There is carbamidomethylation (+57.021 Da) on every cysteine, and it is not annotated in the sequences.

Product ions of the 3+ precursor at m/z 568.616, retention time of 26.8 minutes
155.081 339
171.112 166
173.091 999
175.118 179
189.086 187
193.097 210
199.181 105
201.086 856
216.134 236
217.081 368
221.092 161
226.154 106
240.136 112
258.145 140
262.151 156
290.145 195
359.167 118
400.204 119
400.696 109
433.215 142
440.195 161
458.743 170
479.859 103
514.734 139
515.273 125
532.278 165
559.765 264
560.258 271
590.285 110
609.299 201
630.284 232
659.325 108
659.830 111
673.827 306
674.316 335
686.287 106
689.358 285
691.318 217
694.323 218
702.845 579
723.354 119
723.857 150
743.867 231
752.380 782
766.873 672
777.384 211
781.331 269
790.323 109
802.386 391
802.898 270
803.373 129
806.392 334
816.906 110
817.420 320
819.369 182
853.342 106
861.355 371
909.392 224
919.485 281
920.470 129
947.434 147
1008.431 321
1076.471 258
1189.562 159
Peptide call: AEVSKLEQQCQQQK, 0.99
Chemical formula: C69H118N22O26S; Calculated monoisotopic mass: 1702.8308 Da; Explained intensity: 34%; Bonds covered: 9 of 13; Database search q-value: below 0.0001; Observed mass: 1702.826 Da; Order taken from the database: C10-K14
Peaks accounted for:
  691.318 y5+
  819.369 y6+
  947.434 y7+
  1076.471 y8+
  1189.562 y9+
  659.325 y10++
  702.845 y11++
  752.380 y12++
  816.906 y13++
  201.086 b2+
  515.273 b5+
  258.145 b5++
  694.323 y11-NH3++
  743.867 y12-NH3++
  173.091 a2+
  659.830 y10++ iso1

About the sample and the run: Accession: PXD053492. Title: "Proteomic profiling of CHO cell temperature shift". organism=Cricetulus griseus. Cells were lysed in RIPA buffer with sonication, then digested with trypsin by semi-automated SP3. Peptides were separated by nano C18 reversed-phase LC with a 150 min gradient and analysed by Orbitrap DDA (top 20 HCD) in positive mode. Recorded for this sample: strain: CHO-K1 (monoclonal antibody producing); material: cells; medium: SFM-II; treatment: temperature shift to 31 °C. The sample was digested using trypsin. Mass spectrometer: Orbitrap Eclipse. Fragmentation method: HCD.